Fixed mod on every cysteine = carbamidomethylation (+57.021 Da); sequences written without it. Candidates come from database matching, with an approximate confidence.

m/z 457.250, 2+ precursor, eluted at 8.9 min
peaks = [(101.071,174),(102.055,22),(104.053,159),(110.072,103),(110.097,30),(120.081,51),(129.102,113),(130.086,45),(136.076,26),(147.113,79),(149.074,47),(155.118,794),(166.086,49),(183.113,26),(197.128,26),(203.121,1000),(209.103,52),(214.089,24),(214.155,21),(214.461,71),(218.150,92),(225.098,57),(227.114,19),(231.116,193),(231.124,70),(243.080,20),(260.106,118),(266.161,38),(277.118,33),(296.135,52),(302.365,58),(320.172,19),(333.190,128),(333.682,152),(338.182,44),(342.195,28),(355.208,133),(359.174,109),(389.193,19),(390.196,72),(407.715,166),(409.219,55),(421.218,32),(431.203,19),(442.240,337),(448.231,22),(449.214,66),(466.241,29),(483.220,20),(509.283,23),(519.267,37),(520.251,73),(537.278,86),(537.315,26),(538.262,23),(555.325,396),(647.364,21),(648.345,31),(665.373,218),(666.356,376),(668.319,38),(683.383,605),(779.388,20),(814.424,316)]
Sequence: VMQISHAK
How sure: 0.99
Alternative assignments: -
Elemental formula: C39H68N12O11S; Share of listed intensity explained: 72%; Backbone bonds with an ion: 7 of 7; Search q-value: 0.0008; Protein: Tol-Pal system protein TolQ (tolQ, A0A2S6ERX1); Position in protein: 113-120; Taxon: Legionella pneumophila; Stretches of unproven order: none
Fragment annotation: Q immonium at 101.071 | M immonium at 104.053 | H immonium at 110.072 | y1-18 at 129.102 | y1-17 at 130.086 | y1 at 147.113 | a2 at 203.121 | int(HA) at 209.103 | y2 at 218.150 | int(SH) at 225.098 | b2 at 231.116 | int(MQ) at 260.106 | int(SHA) at 296.135 | y6-18^2 at 333.190 | y6-17^2 at 333.682 | y3-17 at 338.182 | y6^2 at 342.195 | y3 at 355.208 | b3 at 359.174 | y7^2 at 407.715 | int(ISHA) at 409.219 | y4 at 442.240 | int(QISH) at 466.241 | y5-18 at 537.315 | y5 at 555.325 | y6-18 at 665.373 | y6-17 at 666.356 | y6 at 683.383 | y7 at 814.424

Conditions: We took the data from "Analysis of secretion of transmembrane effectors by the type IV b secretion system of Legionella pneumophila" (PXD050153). Origin (species): Legionella pneumophila. enzyme=trypsin. Precursors were fragmented using HCD; instrument: Q Exactive.